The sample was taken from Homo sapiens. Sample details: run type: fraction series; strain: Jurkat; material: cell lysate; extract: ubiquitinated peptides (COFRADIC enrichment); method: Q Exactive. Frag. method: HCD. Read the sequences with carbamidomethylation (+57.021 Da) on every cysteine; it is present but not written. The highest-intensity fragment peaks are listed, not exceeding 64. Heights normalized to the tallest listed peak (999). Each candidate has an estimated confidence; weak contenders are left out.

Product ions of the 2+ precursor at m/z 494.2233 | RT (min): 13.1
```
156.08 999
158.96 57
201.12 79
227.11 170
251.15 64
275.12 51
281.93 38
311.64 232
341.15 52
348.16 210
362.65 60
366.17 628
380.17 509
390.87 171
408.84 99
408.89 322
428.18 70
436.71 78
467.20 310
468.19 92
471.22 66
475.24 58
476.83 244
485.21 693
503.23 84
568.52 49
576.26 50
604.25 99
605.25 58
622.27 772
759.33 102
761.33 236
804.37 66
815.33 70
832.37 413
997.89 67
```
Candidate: DLHHGSNAH (confidence 99%)
PTMs: none
Chemical formula: C40H58N16O14
Precursor mass error: +0.2 ppm
Intensity explained: 81%
Cleavages seen: 8 of 8
Protein match: Ubiquitin carboxyl-terminal hydrolase 2 (USP2, O75604)
Organism: Homo sapiens
Measured neutral mass: 986.432 Da
Ion assignments: 156.08 y1 | 227.11 y2 | 341.15 y3 | 428.18 y4 | 485.21 y5 | 622.27 y6 | 311.64 y6 2+ | 759.33 y7 | 380.17 y7 2+ | 436.71 y8 2+ | 366.17 b3 | 503.23 b4 | 761.33 b7 | 832.37 b8 | 467.20 y5-H2O | 604.25 y6-H2O | 348.16 b3-H2O | 815.33 b8-NH3 | 201.12 a2 | 475.24 a4 | 804.37 a8 | 251.15 int. LH | 275.12 int. HH